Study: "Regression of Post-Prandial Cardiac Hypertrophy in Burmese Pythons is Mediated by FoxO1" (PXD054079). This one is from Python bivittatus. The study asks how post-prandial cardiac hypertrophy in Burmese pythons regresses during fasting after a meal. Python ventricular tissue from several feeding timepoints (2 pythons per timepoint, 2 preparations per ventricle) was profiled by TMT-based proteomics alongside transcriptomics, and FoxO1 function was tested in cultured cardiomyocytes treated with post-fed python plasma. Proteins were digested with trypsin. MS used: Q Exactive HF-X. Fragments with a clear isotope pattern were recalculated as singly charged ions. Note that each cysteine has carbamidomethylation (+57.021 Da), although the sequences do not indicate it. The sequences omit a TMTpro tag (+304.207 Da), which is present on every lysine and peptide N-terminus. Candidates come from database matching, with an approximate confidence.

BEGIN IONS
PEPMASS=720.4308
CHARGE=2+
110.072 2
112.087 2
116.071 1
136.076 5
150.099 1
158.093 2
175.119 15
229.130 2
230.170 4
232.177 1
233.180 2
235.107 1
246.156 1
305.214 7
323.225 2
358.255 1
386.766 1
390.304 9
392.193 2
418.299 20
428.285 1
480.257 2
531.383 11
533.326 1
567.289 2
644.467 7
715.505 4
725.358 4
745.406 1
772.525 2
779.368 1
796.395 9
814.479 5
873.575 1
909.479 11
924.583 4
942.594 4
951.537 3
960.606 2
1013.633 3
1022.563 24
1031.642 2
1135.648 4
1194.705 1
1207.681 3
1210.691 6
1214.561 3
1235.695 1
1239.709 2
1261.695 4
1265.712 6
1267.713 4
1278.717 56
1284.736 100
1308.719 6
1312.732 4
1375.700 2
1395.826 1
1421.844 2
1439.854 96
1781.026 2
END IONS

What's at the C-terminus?
Residue: arginine (R).

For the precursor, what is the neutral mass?
Mass (neutral) 1438.847 Da, computed as (m/z − 1.00728) × 2.

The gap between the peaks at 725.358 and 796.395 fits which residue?
The step is 71.037; alanine (A) has residue mass 71.037 and matches it.

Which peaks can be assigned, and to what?
mz,ion
175.119,y_1 +R
246.156,y_2 +A
480.257,y_4 +AY
567.289,y_5 +S
725.358,y_7 +GT
796.395,y_8 +A
909.479,y_9 +I
1022.563,y_10 +I
418.299,b_1 +I
531.383,b_2 +I
644.467,b_3 +I
715.505,b_4 +A
772.525,b_5 +G
873.575,b_6 +T
960.606,b_7 +S
1031.642,b_8 +A
1194.705,b_9 +Y
158.093,y_1-NH3
229.130,y_2-NH3
392.193,y_3-NH3
779.368,y_8-NH3
942.594,b_7-H2O
1013.633,b_8-H2O
390.304,a_1
1439.854,parent
112.087,immonium R-NH3
136.076,immonium Y
305.214,whole tag

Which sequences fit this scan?
IIIAGTSAYAR
How sure: 99%

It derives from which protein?
Serine hydroxymethyltransferase (SHMT2, A0A9F2QUC1), residues 218 to 228.

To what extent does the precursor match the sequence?
Expected m/z 720.4307; deviation +0.1 ppm.

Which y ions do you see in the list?
y1, y2, y4, y5, y7, y8, y9 and y10.

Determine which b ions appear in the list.
b1, b2, b3, b4, b5, b6, b7, b8 and b9.